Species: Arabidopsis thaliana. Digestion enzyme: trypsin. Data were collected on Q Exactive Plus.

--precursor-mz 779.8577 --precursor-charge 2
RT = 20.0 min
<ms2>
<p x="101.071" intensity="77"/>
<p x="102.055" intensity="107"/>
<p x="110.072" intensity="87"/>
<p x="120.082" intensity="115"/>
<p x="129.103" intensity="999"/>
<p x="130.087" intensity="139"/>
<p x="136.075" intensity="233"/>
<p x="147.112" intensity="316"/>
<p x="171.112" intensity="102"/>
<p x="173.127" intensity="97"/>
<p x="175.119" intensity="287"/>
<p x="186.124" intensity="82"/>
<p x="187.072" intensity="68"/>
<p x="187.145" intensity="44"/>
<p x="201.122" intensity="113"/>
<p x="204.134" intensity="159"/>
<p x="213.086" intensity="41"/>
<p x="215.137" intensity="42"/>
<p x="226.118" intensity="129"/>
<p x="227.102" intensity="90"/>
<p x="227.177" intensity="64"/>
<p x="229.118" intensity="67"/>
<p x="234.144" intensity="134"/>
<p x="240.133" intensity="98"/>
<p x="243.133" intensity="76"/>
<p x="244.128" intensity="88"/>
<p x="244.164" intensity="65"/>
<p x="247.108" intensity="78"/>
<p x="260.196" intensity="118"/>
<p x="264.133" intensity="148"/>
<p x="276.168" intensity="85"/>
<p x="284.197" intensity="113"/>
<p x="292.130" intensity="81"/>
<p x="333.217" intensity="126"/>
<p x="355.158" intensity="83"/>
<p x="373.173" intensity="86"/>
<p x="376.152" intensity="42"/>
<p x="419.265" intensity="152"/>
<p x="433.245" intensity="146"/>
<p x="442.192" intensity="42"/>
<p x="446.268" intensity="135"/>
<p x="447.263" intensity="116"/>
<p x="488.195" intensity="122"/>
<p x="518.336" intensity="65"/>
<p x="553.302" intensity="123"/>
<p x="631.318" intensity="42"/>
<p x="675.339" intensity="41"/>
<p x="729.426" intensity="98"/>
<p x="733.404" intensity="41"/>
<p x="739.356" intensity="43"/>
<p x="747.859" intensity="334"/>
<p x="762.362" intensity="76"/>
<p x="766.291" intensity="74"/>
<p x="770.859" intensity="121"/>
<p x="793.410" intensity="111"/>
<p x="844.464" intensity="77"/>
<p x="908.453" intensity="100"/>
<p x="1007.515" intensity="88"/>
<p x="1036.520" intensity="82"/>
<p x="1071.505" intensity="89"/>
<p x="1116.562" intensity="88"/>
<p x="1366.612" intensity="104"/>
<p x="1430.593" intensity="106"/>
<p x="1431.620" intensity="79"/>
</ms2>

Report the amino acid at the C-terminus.
R = arginine.

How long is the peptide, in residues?
13 residues in total.

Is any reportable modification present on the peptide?
Yes: oxidation on M8.

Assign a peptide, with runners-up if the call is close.
KDEDYDSM(+15.99)LGITR, probability 0.99

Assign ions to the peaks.
y(1): 175.119
y(2): 276.168
y(4): 446.268
y(7): 793.410
y(8): 908.453
y(9): 1071.505
y(12): 1430.593
b(2): 244.128
b(3): 373.173
b(4): 488.195
b(6): 766.291
y(7)-CH4SO: 729.426
y(9)-CH4SO: 1007.515
y(12)-CH4SO: 1366.612
b(2)-H2O: 226.118
b(2)-NH3: 227.102
b(3)-H2O: 355.158
precursor-CH4SO(2+): 747.859
precursor-H2O(2+): 770.859
LGI internal: 284.197
immonium E: 102.055
immonium Y: 136.075

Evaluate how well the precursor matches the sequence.
With a calculated m/z of 779.8563, the error comes to +1.8 ppm.

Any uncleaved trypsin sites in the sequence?
missed=1; after K1.

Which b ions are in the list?
b2, b3, b4 and b6.